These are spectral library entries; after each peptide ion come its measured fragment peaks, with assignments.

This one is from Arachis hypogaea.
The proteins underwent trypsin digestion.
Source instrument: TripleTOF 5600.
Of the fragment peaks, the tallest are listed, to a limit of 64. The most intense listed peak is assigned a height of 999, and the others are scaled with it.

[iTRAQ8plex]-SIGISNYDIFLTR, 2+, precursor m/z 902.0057
141.094;12 143.101;17 145.101;19 145.110;12 147.106;11
175.116;25 [y1] 201.181;37 219.191;25 259.094;13 305.211;23 [intact tag]
362.237;11 374.232;38 392.242;51 [b1] 417.177;14 451.307;13
451.323;25 477.334;12 [a2] 480.171;13 487.307;11 505.334;43 [b2]
536.316;13 [y4] 562.336;23 562.356;25 [b3] 564.396;11 580.378;19
649.406;68 [y5] 650.393;16 651.397;26 654.304;11 675.426;22 [b4]
675.459;14 716.286;12 722.359;28 750.473;17 835.424;19
880.512;18 892.998;16 [precursor-H2O^2] 893.493;22 [precursor-NH3^2] 934.492;21 1041.556;11 [y8]
1128.570;25 [y9] 1128.628;19 1129.554;15 1129.598;11 1135.594;17
1154.557;20 1154.583;16 [b8] 1154.616;31 1221.625;24 1241.678;21
1298.659;55 1298.683;48 [y11] 1298.722;21 1299.756;16 1411.755;15 [y12]
1411.797;34 1412.737;17 1412.837;11 1480.819;18 1498.772;114
1498.814;52 1498.860;65 1708.880;11 1803.008;999
Confidence: 0.98

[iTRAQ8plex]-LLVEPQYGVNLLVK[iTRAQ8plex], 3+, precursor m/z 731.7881
110.070;194 136.075;688 [Imm-Y] 141.096;194 143.100;259 145.103;298
160.088;168 175.115;185 201.183;402 203.184;232 219.194;595
221.194;173 226.114;181 226.125;195 255.088;207 259.092;260
289.164;206 304.158;129 305.208;129 305.221;129 311.125;141
323.211;184 323.226;210 337.160;115 385.180;128 418.299;675 [b1]
436.253;119 442.270;180 451.315;999 [y1] 451.339;116 452.302;172
452.339;142 531.379;448 [b2] 533.342;209 539.331;168 548.370;141
550.373;262 550.394;458 [y2] 598.390;128 630.446;298 [b3] 631.475;142
647.277;115 659.322;142 663.456;235 663.494;195 664.398;131
667.379;128 754.494;128 759.468;312 759.493;583 [b4] 759.509;195
759.533;130 [y4-NH3] 890.616;206 896.472;118 928.431;129 928.444;116
938.386;131 946.504;132 969.506;128 984.577;233 984.607;233 [b6]
1041.527;142 1151.541;122 1204.733;167 1529.870;116
Confidence: 0.99

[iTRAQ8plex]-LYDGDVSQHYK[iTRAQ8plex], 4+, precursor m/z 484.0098
110.070;255 [Imm-H] 129.100;54 136.074;999 [Imm-Y] 139.084;50 141.095;166
143.098;154 143.107;52 145.059;42 145.097;77 145.107;105
147.108;122 149.116;36 161.109;46 163.111;35 173.053;81
187.107;46 188.151;47 201.123;38 201.182;343 203.182;95
205.189;57 215.120;38 216.097;42 219.193;212 221.107;38
221.193;85 223.198;36 233.093;33 243.131;45 249.099;77
251.101;44 273.130;57 279.096;75 288.080;135 [internal DGD] 304.226;128
305.206;260 305.211;238 [intact tag] 335.147;36 353.159;47 390.297;96 [a1]
418.294;504 [b1] 419.287;42 433.269;146 451.145;42 [internal YDGD] 451.315;388 [y1]
452.311;39 490.293;309 522.349;188 522.371;74 561.336;35
561.366;105 589.361;379 614.377;214 [y2] 614.398;131 621.415;62
621.438;52 702.424;38 702.457;84 751.433;76 751.443;110 [y3]
831.485;105 831.518;47 966.525;100 [y5] 1237.657;70
Confidence: 0.99

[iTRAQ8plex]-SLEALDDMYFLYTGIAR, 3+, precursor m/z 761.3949
104.052;138 [Imm-M] 136.074;999 [Imm-Y] 138.050;135 141.100;260 143.117;180
158.092;155 [y1-NH3] 169.096;180 171.078;147 175.117;465 [y1] 186.090;465
191.113;138 201.183;355 203.184;139 215.135;137 219.193;294
245.113;143 246.154;180 [y2] 255.087;292 259.094;861 263.140;220
299.170;190 300.166;137 315.143;122 316.142;138 337.196;131
374.239;136 382.212;129 383.208;145 385.143;163 392.244;207 [b1]
416.260;226 [y4] 418.305;133 420.245;174 451.320;275 505.342;198
517.308;258 [y5] 517.332;197 525.284;162 560.335;137 566.338;180
634.357;352 634.382;396 [b3] 646.381;128 680.375;829 [y6] 705.403;405 [b4]
705.433;223 730.420;276 731.444;223 793.439;250 793.475;430
818.510;189 845.452;266 846.484;171 909.479;128 940.517;491 [y8]
940.553;283 944.509;139 1048.521;507 1048.575;672 1049.550;189
1103.604;163 [y9] 1113.600;207 1179.565;171 1179.603;215 [b8]
Confidence: 0.99

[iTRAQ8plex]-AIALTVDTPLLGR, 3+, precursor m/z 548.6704
136.073;50 143.098;41 145.101;49 147.108;63 157.133;49
158.089;75 173.127;165 175.118;130 [y1] 183.147;160 [internal PL-CO] 197.126;57
201.120;45 201.180;86 211.143;146 [internal PL] 215.102;42 [internal VD] 215.117;43 [y2-NH3]
217.079;35 219.188;46 232.141;72 [y2] 268.167;78 296.122;61 [internal DTP-H2O]
304.226;42 305.211;109 [intact tag] 312.194;48 [internal TPL] 314.136;37 [internal DTP] 316.156;54
328.198;84 [y3-NH3] 345.220;86 [y3] 348.255;75 [a1] 375.244;51 376.247;999 [b1]
418.287;57 458.296;48 458.312;71 [y4] 461.338;180 [a2] 488.336;38
489.333;782 [b2] 531.378;46 555.360;500 [y5] 555.363;46 560.372;950 [b3]
561.399;52 612.364;109 612.387;144 645.458;45 [a4] 656.397;107
656.413;334 [y6] 673.444;197 673.465;95 [b4] 673.486;47 753.430;92 [y7-H2O]
756.466;63 756.489;173 [b5-H2O] 756.515;75 771.427;371 [y7] 771.450;237
774.519;56 823.484;37 827.554;45 852.496;51 [y8-H2O] 870.497;54 [y8]
870.515;119 971.558;78 [y9] 971.585;87 988.614;35 [b7]
Confidence: 0.99